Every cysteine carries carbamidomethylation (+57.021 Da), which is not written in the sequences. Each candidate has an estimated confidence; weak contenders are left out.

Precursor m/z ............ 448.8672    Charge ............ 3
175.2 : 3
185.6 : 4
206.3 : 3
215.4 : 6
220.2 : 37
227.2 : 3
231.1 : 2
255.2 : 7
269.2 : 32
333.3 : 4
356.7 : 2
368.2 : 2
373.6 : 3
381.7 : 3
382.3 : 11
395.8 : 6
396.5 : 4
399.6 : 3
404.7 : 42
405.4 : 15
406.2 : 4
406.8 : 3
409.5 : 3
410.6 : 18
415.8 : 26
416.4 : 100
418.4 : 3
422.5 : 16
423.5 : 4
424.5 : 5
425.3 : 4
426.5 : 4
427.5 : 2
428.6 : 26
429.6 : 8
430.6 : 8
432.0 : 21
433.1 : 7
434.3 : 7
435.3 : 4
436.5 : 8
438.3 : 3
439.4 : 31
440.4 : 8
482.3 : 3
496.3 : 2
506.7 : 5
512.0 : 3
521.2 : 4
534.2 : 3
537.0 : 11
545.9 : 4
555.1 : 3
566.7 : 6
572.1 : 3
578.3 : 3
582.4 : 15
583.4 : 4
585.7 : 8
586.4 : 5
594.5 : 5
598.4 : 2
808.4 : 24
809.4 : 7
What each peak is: 416.4: precursor-H3PO4+++, 404.7: y6++, 220.2: b4-H3PO4++, 439.4: y7-H3PO4++ or b4-H3PO4+, 808.4: y6+, 582.4: y4+, 537.0: b9-H3PO4++ or b4+, 382.3: b6++, 809.4: y6+ isotope, 333.3: b6-H3PO4++, 583.4: y4+ isotope, 406.8: b7-H3PO4++, 175.2: y1+
Top hit: RGRS[Phospho]PEFMER
Match probability: 0.99
Runners-up: none close
Chemical formula: C52H86N19O19PS
Error: -0.6 ppm
Explained intensity: 46%
Bonds covered: 3 of 9
Neutral mass: 1343.580 Da
Order taken from the database: R1-S4, P5-E6, F7-E9

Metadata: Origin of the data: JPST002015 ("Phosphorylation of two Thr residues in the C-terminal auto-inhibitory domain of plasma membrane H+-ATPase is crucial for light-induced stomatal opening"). The material is from Arabidopsis thaliana. The study asks how blue light activates the plasma membrane H+-ATPase in Arabidopsis guard cells. Guard cell protoplasts pre-illuminated with red light were given a blue light pulse and sampled before and at timepoints after the pulse for phosphoproteome analysis. Site-directed mutants of AHA1 phosphosites were used to test function. Conditions of this sample: material: guard cell protoplasts; extract: phosphopeptides (HAMMOC enrichment). The protease used was trypsin. Acquired on LTQ Orbitrap. MS2 resolution: low (0.5 m/z tolerance).